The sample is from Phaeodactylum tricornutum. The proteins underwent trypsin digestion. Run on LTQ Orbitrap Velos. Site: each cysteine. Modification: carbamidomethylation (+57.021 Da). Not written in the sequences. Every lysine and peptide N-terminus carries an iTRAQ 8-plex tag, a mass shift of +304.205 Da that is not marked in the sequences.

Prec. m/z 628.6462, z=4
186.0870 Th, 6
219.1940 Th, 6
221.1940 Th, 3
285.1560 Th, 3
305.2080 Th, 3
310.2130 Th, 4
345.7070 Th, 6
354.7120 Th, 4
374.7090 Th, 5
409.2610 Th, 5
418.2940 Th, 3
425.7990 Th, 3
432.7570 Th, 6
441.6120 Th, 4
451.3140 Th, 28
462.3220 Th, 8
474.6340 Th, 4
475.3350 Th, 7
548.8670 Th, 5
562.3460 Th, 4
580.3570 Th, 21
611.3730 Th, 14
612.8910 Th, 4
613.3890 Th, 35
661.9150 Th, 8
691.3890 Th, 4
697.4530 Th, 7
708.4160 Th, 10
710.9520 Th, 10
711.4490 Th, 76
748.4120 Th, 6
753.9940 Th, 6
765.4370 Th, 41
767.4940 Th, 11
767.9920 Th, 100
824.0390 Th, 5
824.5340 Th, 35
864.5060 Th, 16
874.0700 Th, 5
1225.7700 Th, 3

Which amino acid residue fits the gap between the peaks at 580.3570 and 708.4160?
The gap is 128.0590, which matches glutamine (Q), residue mass 128.0586.

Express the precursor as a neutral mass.
Applying (m/z − 1.00728) × 4 yields 2510.556 Da.

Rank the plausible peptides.
LKVFEPVLIVGQEK, probability 0.99

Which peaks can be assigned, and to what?
186.0870 → int. GQ
285.1560 → int. VGQ
310.2130 → int. PVL
345.7070 → y3-18^2+
354.7120 → y3^2+
374.7090 → y4-17^2+
418.2940 → b1
425.7990 → b2^2+
432.7570 → y5^2+
451.3140 → y1
475.3350 → b3^2+
548.8670 → b4^2+
562.3460 → y2-18
580.3570 → y2
613.3890 → b5^2+
661.9150 → b6^2+
691.3890 → y3-17
708.4160 → y3
711.4490 → b7^2+
748.4120 → y4-17
765.4370 → y4
767.9920 → b8^2+
824.5340 → b9^2+
864.5060 → y5
874.0700 → b10^2+
1225.7700 → b5

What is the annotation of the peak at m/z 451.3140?
m/z 451.3140 = y1; the last residue (K), charge 1+.

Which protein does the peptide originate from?
40S ribosomal protein S16 (PHATRDRAFT_17519, B7FPK3), residues 46 to 59.